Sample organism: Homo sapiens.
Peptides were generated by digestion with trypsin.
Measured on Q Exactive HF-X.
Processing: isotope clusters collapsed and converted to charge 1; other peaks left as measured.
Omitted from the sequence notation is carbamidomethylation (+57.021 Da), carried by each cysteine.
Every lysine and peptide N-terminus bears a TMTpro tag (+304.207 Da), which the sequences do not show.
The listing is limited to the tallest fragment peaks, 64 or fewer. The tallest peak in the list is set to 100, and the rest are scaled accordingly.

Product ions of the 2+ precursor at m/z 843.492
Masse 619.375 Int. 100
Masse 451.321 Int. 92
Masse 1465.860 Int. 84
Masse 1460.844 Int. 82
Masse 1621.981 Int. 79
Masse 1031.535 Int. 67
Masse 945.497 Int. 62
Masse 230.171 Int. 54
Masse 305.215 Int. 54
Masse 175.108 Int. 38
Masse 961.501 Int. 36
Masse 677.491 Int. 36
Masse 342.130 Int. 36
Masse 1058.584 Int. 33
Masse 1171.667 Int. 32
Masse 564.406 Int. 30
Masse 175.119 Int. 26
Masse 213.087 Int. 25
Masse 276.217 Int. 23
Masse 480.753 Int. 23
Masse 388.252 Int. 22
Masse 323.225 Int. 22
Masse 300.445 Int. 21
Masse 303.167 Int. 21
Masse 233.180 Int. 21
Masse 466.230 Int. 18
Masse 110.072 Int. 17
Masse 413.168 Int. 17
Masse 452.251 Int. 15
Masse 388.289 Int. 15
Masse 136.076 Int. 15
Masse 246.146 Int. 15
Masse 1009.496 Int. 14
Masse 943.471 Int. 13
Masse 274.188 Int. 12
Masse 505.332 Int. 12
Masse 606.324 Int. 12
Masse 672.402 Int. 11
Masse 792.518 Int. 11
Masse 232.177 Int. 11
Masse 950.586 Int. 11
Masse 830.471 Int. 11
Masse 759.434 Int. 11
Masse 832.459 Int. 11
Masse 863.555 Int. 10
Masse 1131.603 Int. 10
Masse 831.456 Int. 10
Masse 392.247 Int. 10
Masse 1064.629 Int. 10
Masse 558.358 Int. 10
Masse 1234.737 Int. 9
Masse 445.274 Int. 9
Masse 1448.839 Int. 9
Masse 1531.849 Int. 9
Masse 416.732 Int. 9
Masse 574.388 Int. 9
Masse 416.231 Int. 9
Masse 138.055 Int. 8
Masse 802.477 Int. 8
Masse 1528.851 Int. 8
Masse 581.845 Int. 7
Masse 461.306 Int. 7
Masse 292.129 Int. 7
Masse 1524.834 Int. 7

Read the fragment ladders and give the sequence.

Precursor m/z 843.492, charge 2+, neutral mass 1684.969 Da.

y series, read from the C-terminus, beginning at water plus a proton (19.018):
y1 451.321: +432.303 = K(+304.21)
y2 564.406: +113.085 = L/I
y3 677.491: +113.085 = L/I
y4 792.518: +115.027 = D
y5 863.555: +71.037 = A
y6 950.586: +87.031 = S
y7 1064.629: +114.043 = N
y9 1234.737: +170.108 = a gap that may be A + V, or G + L/I (this step gives no order)
Beyond the last y ion, up to the whole peptide (MH+): 451.24 = M(+15.99) with the terminal +304.21

Start at 1.007 (a proton) and follow the b series from the N-terminus:
b1 452.251: +451.244 = M(+15.99) with the terminal +304.21
b? 1009.496: +557.245 = an unassigned stretch
Last b ion to whole peptide (MH+, less water): 658.47 = an unassigned stretch

That gives M(ox)<gap 170.108>NSADLLK; these steps do not settle the rest. L stands for leucine or isoleucine, which have the same mass.

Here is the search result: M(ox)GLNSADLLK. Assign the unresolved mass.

170.108 = GL (calculated 170.106)
The peptide's calculated mass is 1684.968 Da.

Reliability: 99%
Peak identities: intact tag 305.22, b2-CH4SO 445.27, y1 451.32, b1 452.25, b3-CH4SO 558.36, y2 564.41, b4-CH4SO 672.40, y3 677.49, b5-CH4SO 759.43, y4 792.52, b6-CH4SO 830.47, y5 863.56, b7-CH4SO 945.50, y6 950.59, b7 1009.50, b8-CH4SO 1058.58, y7 1064.63, b9-CH4SO 1171.67, y9 1234.74